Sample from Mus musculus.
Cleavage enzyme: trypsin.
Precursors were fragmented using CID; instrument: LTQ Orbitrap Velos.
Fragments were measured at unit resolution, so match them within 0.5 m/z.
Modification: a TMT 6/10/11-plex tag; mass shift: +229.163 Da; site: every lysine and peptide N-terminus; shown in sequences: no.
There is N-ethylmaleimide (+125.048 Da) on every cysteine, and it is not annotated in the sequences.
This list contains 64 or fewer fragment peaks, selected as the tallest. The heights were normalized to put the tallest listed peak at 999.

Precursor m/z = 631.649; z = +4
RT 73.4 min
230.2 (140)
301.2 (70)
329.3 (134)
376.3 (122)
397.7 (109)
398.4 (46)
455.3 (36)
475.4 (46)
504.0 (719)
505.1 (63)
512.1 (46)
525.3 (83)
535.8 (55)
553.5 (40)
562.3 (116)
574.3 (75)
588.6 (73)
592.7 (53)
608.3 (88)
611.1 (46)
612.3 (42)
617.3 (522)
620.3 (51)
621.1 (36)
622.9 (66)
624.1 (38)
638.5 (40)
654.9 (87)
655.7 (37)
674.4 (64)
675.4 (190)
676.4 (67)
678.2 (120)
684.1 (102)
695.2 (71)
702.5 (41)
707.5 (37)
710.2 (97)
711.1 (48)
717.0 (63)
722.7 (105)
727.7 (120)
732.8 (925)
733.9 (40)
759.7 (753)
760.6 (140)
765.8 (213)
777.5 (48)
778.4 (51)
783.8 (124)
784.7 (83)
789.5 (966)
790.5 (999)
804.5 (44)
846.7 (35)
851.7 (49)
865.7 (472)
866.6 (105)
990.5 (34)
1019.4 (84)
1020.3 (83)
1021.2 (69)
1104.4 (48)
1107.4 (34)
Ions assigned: a1 at 301.2, b1 at 329.3, y1 at 376.3, b5 2+ at 397.7, y2 at 475.4, b7 2+ at 504.0, b3 at 525.3, b8 2+ at 553.5, y3 at 562.3, b12 3+ at 617.3, b4 at 638.5, b13 3+ at 654.9, y7 2+ at 674.4, y4 at 675.4, y4 13C at 676.4, b14 3+ at 684.1, y8 2+ at 710.2, y15 3+ at 732.8, y9 2+ at 759.7, b5-NH3 at 777.5, y5 at 804.5, y11 2+ at 865.7, y6 at 990.5
Top candidate: VPVIRPDVAKWELSVK
Estimated confidence: 99%
Lower-ranked matches: none
Backbone bonds with an ion: 13 of 15
Protein match: Propionyl-CoA carboxylase alpha chain, mitochondrial (Pcca, Q91ZA3)
Location: 545-560
Protein's organism: Mus musculus
Neutral mass: 2522.567 Da
Order not shown by the fragments: P2-V3, P6-D7